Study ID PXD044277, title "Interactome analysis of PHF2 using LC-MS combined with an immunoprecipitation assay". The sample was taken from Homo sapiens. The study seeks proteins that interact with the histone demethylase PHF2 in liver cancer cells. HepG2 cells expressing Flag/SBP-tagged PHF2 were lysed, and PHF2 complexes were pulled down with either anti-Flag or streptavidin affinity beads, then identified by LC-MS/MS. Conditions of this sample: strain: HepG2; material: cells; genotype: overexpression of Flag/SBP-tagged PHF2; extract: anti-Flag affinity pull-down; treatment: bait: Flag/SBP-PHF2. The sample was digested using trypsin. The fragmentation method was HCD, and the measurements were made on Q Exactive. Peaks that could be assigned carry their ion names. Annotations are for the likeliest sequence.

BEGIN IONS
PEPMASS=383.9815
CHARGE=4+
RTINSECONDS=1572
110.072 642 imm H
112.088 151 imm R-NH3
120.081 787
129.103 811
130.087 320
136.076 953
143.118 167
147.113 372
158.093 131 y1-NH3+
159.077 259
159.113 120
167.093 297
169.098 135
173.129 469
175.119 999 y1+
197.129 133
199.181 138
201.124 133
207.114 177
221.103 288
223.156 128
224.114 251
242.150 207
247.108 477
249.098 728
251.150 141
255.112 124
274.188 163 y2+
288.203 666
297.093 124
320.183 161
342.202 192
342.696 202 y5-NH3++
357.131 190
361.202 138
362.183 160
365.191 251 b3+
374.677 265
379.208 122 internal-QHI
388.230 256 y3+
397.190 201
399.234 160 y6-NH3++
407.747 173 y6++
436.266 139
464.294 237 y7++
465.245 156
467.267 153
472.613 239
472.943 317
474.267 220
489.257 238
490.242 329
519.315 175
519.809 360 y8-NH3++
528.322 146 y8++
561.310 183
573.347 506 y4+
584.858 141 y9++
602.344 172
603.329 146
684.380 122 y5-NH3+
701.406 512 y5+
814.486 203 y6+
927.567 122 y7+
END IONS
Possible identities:
1. VQHIQLLQK[+57.0215]NVR: leaning
Neutral mass: 1531.897 Da